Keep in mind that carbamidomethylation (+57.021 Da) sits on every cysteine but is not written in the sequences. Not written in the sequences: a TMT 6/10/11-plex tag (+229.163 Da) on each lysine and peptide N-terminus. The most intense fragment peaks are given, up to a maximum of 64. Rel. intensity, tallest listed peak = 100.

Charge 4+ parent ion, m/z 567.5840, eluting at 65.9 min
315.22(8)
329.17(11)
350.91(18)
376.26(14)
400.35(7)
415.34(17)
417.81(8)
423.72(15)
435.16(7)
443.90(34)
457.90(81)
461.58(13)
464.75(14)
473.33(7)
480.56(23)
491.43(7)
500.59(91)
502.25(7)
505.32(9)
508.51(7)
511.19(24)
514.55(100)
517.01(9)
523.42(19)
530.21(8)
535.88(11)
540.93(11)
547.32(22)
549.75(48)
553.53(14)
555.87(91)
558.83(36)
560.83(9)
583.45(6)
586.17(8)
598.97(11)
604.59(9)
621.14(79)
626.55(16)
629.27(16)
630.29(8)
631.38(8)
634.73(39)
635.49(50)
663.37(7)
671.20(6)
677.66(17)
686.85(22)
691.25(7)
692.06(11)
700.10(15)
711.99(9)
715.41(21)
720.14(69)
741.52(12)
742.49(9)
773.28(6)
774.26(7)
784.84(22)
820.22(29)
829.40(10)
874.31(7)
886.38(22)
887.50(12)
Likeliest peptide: LSAQAEGLQLLPGLVHVHR
Confidence: fairly confident
Lower-ranked matches: none found
Chemical formula: C99[13C]4H172N29[15N]O27 | Share of listed intensity explained: 37% | Cleavages seen: 7 of 18 | Stretches of unproven order: L1-Q4, Q9-L10, P12-R19
Assigned peaks: 457.90 -> y8++, 514.55 -> y9++, 634.73 -> y11++, 720.14 -> y13++, 784.84 -> y14++, 820.22 -> y15++, 829.40 -> b6+, 886.38 -> b7+, 621.14 -> b10++, 677.66 -> b11++, 473.33 -> a3+, 315.22 -> a1+ or b4++, 629.27 -> b4+ or y5-H2O+, 887.50 -> b7+ isotope

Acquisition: Origin (species): Sus scrofa domesticus. Protease used: trypsin. Peptides were fragmented with CID and the spectra were recorded on Orbitrap Fusion Lumos. Fragment masses are of low resolution, good to about 0.5 m/z.